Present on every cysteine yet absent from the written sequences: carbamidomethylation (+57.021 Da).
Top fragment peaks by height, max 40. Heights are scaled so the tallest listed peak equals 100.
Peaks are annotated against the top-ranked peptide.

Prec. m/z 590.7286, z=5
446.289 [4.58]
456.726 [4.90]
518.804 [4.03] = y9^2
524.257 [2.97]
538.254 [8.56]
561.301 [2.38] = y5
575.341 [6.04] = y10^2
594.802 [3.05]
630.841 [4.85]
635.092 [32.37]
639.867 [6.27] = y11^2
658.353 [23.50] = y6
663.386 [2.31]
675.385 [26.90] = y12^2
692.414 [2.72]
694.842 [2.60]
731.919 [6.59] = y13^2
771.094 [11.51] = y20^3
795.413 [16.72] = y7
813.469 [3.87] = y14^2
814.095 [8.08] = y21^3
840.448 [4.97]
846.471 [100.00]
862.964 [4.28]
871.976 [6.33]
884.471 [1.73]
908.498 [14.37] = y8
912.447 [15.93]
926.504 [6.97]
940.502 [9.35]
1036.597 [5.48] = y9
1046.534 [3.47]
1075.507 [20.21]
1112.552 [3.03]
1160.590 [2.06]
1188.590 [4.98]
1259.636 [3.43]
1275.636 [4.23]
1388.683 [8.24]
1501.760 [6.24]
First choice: LVSLPEIRETGEYIAELKLHPDVTAR
P(correct): 90%
Close rivals: none found
Elemental formula: C132H217N35O41; Calculated mass: 2948.5971 Da; Share of listed intensity explained: 33%; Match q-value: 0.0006; Neutral mass: 2948.607 Da; Residues the ladder does not order: L1-P5, I7-E12, D22-R26

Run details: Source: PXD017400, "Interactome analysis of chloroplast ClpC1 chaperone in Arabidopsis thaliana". In terms of species, the sample is from Arabidopsis thaliana. Strep-Tactin XT affinity purification, SDS-PAGE, 6 gel slices per lane, in-gel trypsin digestion, nanoLC C18 100 min gradient, Q Exactive data-dependent MS/MS. The sample: material: rosette leaf, StrepTactin affinity eluate. Proteolysis: trypsin. Instrument | Q Exactive.